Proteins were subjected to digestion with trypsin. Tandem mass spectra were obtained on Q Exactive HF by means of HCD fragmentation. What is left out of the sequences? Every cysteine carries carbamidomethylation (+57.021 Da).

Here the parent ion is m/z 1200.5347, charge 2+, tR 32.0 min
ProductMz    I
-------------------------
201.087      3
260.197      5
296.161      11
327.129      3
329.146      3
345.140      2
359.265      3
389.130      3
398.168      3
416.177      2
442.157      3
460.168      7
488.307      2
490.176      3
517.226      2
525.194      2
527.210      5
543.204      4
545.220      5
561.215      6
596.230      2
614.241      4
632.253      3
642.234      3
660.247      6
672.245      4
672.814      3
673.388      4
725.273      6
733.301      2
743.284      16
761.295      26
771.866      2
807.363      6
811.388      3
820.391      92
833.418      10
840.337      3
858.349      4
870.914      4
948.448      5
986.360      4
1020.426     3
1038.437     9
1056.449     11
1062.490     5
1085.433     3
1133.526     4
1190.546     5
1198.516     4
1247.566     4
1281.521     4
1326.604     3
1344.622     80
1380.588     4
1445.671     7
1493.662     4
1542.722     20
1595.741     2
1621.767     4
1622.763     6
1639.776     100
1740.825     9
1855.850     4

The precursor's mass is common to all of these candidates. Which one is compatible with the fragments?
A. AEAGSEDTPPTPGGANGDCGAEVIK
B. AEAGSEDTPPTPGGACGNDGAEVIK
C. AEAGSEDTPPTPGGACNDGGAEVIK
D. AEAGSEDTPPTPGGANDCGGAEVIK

Option D: AEAGSEDTPPTPGGANDCGGAEVIK. b and y ions matched to peaks: 26 for A, 25 for B, 26 for C and 28 for D.

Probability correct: 99%
Ion assignments: 260.197 [y2], 359.265 [y3], 488.307 [y4], 673.388 [y7], 833.418 [y8], 948.448 [y9], 1062.490 [y10], 1133.526 [y11], 1190.546 [y12], 1247.566 [y13], 1344.622 [y14], 672.814 [y14 2+], 1445.671 [y15], 1542.722 [y16], 771.866 [y16 2+], 1639.776 [y17], 820.391 [y17 2+], 1740.825 [y18], 870.914 [y18 2+], 1855.850 [y19], 201.087 [b2], 329.146 [b4], 416.177 [b5], 545.220 [b6], 660.247 [b7], 761.295 [b8], 858.349 [b9], 1056.449 [b11], 1326.604 [y14-H2O], 1621.767 [y17-H2O], 1622.763 [y17-NH3], 811.388 [y17-H2O 2+], 398.168 [b5-H2O], 527.210 [b6-H2O], 642.234 [b7-H2O], 743.284 [b8-H2O], 840.337 [b9-H2O], 1038.437 [b11-H2O], 517.226 [a6], 632.253 [a7], 733.301 [a8], 296.161 [internal TPP], 345.140 [internal EAGS], 389.130 [internal GSED]